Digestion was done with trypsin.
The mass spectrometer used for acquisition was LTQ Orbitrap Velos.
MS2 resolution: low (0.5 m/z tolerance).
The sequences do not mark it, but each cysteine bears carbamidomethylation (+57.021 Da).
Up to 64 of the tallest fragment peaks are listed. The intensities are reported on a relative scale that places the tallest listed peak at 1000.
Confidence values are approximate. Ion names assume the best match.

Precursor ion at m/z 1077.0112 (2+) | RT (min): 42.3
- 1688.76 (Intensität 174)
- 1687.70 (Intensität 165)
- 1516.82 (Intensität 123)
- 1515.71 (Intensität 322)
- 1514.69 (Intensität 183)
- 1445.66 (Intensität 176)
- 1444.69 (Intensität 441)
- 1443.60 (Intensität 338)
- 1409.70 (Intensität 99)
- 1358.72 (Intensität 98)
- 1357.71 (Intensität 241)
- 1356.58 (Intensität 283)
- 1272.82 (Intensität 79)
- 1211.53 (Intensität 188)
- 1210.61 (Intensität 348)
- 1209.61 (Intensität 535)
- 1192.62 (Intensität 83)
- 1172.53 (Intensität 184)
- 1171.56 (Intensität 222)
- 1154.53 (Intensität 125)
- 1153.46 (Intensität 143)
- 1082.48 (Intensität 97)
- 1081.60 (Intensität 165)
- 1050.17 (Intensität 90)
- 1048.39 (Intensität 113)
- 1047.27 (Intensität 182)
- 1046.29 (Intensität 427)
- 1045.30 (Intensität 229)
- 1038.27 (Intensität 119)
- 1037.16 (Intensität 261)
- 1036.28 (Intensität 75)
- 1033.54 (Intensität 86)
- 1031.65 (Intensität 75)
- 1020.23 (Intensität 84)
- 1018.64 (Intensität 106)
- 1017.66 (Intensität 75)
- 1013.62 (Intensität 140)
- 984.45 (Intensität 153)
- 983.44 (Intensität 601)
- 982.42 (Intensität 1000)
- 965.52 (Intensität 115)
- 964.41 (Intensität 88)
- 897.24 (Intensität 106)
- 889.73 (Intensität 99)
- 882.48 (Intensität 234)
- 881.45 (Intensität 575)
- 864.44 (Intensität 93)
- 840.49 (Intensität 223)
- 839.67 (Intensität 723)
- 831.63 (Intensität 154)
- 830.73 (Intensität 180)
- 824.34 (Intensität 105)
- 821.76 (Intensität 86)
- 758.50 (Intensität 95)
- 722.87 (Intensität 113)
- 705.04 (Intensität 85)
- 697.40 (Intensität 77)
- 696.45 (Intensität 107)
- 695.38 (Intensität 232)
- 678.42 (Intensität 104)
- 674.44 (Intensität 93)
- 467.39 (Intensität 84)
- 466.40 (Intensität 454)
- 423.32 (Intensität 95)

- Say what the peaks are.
  466.40 y3; 695.38 y5; 824.34 y6; 881.45 y7; 982.42 y8; 1081.60 y9; 1209.61 y10; 1356.58 y11; 1443.60 y12; 1514.69 y13; 839.67 y14(2+); 897.24 y15(2+); 1171.56 b11; 1272.82 b12; 1687.70 b16; 864.44 y7-NH3; 964.41 y8-H2O; 1192.62 y10-NH3; 1017.66 y18-H2O(2+); 1153.46 b11-H2O; 467.39 y3 iso1; 696.45 y5 iso1; 882.48 y7 iso1; 983.44 y8 iso1; 1082.48 y9 iso1; 1172.53 b11 iso1; 1210.61 y10 iso1; 1357.71 y11 iso1; 1688.76 b16 iso1

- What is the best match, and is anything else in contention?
  TSTADYASFKVTGENDKYR
Assignment confidence: confident
Other possibilities: none in contention

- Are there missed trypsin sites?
  n = 2; after K10 and K17.

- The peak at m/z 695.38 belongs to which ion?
  The peak at m/z 695.38 comes from y5, that is, the last 5 residues (NDKYR), charge 1+.

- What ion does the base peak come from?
  m/z 982.42 corresponds to y8, i.e. the last 8 residues (TGENDKYR), charge 1+.